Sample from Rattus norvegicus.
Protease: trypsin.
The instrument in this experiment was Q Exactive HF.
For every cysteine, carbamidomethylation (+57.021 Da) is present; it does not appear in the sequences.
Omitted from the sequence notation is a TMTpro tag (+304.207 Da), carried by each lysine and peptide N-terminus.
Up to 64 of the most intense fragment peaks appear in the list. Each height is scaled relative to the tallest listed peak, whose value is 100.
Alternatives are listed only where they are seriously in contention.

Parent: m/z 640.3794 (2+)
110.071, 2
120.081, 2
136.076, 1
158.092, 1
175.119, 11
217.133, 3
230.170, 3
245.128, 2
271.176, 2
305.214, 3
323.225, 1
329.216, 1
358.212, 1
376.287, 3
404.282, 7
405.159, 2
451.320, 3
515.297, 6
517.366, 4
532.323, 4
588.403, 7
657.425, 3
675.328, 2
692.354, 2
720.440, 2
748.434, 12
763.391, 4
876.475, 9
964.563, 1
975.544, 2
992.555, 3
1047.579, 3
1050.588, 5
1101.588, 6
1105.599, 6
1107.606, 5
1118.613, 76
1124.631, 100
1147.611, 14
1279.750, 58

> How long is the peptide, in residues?
Residue count: 8.

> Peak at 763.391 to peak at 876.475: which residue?
The gap equals 113.084 and corresponds to leucine or isoleucine (L/I), which has a residue mass of 113.084.

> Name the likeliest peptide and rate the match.
VLACPFLR
P(correct): 99%

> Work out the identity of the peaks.
120.081 = Imm-F, 158.092 = y1-NH3, 175.119 = y1, 271.176 = y2-NH3, 305.214 = tag ion, 358.212 = int. PFL, 376.287 = a1, 404.282 = b1, 405.159 = int. CPF, 515.297 = y4-NH3, 517.366 = b2, 532.323 = y4, 588.403 = b3, 675.328 = y5-NH3, 692.354 = y5, 720.440 = a4, 748.434 = b4, 763.391 = y6, 876.475 = y7, 964.563 = a6, 992.555 = b6, 1279.750 = prec

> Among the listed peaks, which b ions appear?
b1, b2, b3, b4 and b6.

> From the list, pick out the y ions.
y1, y4, y5, y6 and y7.

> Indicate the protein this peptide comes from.
Vacuolar protein sorting 13 homolog C (Vps13c, A0A8I5ZMR7), residues 2128 to 2135.